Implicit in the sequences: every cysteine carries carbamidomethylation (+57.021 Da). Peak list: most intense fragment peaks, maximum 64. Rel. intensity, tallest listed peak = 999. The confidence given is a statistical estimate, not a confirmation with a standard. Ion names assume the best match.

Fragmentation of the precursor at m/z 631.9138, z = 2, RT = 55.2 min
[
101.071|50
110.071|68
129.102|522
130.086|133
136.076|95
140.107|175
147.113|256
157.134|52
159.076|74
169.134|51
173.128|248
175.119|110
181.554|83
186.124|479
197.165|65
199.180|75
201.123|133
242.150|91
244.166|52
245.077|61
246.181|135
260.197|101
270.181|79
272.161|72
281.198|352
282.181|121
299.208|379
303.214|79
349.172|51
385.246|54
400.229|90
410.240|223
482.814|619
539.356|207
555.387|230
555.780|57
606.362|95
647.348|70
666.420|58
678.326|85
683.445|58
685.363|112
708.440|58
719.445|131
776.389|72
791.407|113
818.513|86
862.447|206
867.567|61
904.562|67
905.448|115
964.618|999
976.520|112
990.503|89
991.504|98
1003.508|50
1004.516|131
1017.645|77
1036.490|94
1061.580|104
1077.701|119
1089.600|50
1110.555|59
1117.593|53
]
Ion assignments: y1 (147.113), y2 (246.181), y5 (555.387), y6 (683.445), y7 (867.567), y8 (964.618), y8++ (482.814), y9 (1077.701), y9++ (539.356), b2 (186.124), b3 (299.208), b6 (708.440), b8 (904.562), b9 (1017.645), y1-H2O (129.102), y1-NH3 (130.086), y6-NH3 (666.420), b3-H2O (281.198), b3-NH3 (282.181), internal PK[+56.0262]Q (410.240), internal PK[+56.0262]QPV (606.362), internal PK[+56.0262]QPVI (719.445), Q immonium (101.071)
Assignment: GKLPK[+56.0262]QPVIVK, 90%
PTMs: propionylation on K5 | Formula: C60H107N15O14 | Bonds covered: 8 of 10 | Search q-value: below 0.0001 | Organism: Homo sapiens | Measured neutral mass: 1261.813 Da | Order not fixed by the main ion series: G1-K2, P7-V8

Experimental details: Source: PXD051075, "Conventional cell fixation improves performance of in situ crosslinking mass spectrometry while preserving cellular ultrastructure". The study covers Escherichia coli and Homo sapiens. The study tests whether pre-fixing cells with 4% formaldehyde, optionally followed by Triton X-100 permeabilization, preserves cell structure and improves in situ protein labeling and crosslinking for crosslinking mass spectrometry. These runs are monovalent NHS-ester labeling experiments in A549 lung carcinoma cells, comparing live cells with formaldehyde-fixed and fixed plus permeabilized cells, to measure the percent of the proteome labeled. Experimental condition: strain: A549; material: cells; treatment: 4% formaldehyde fixation; dose: 1 mM labeling reagent; time: 30 min labeling; medium: Ham's F-12K with 10% FBS. Digestion was done with trypsin. Mass spectrometer Orbitrap Eclipse, fragmentation HCD.